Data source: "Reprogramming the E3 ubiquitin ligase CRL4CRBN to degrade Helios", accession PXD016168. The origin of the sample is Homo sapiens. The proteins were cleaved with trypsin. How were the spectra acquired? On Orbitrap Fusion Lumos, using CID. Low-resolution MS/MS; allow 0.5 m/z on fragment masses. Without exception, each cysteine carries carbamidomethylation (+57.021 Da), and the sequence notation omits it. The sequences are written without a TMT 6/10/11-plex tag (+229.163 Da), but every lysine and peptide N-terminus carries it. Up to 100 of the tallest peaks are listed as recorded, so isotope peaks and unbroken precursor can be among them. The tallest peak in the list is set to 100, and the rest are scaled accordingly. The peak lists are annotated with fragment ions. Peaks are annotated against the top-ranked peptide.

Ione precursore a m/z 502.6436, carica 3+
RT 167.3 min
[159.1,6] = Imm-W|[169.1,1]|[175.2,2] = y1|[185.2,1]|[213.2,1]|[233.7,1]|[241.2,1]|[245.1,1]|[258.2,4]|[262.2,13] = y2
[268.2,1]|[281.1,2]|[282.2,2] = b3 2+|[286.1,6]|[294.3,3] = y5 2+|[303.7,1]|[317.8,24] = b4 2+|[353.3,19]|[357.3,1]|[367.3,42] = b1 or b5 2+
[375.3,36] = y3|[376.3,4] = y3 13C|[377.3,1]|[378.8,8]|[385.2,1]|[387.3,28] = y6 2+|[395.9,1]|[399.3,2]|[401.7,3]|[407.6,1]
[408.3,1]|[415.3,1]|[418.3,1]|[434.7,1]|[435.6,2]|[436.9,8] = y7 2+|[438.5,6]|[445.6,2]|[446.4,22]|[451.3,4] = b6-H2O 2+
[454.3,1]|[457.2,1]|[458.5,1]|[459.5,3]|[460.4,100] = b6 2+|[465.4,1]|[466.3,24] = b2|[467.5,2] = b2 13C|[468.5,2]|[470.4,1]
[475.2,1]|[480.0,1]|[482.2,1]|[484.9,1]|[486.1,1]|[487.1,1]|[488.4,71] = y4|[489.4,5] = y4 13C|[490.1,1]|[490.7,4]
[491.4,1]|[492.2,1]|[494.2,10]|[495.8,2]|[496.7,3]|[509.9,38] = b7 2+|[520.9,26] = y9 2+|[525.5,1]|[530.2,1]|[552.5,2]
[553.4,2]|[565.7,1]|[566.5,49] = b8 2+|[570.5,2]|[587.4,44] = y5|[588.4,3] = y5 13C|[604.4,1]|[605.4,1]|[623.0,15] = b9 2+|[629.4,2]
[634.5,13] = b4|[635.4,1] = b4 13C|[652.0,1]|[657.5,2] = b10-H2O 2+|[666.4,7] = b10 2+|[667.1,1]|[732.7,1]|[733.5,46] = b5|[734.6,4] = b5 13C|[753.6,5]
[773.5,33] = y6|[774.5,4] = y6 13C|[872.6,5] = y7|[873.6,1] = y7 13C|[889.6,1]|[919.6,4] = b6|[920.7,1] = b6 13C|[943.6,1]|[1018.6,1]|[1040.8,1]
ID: HVPAVWVLLSR (confidence 0.99)
PTMs: only the fixed ones
Observed mass: 1504.909 Da
Residues whose order the peaks leave open: H1-V2